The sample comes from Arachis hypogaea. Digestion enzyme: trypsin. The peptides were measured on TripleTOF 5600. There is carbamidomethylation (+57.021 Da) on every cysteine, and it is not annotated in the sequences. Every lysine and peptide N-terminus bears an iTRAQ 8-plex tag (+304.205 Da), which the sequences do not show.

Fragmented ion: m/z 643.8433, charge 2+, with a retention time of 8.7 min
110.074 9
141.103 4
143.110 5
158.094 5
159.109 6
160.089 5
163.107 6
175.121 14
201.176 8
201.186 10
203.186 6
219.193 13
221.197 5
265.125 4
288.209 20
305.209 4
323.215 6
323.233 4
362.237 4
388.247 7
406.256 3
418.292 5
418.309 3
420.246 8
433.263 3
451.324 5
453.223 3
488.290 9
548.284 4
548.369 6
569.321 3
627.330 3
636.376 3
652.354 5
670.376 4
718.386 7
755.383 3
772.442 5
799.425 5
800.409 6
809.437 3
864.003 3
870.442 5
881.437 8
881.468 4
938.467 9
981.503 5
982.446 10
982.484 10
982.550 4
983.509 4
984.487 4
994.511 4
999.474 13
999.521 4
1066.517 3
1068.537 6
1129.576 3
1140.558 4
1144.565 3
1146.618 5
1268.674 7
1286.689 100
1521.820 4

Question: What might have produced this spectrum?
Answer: TYTEAEIR
Estimated probability: 0.99
Competing matches: none in contention

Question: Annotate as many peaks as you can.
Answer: y1 (175.121), y2 (288.209), y4 (488.290), y6 (718.386), y7 (881.437), b1 (406.256), b2 (569.321), b3 (670.376), b4 (799.425), b5 (870.442), b6 (999.521), y1-17 (158.094), b3-18 (652.354), b6-18 (981.503)

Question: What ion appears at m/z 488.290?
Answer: The peak at m/z 488.290 is y4: the last 4 residues (AEIR), charge 1+.

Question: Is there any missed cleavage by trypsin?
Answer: None were missed.

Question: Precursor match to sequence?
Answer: The theoretical value, m/z 643.8483, yields a relative error of -7.8 ppm.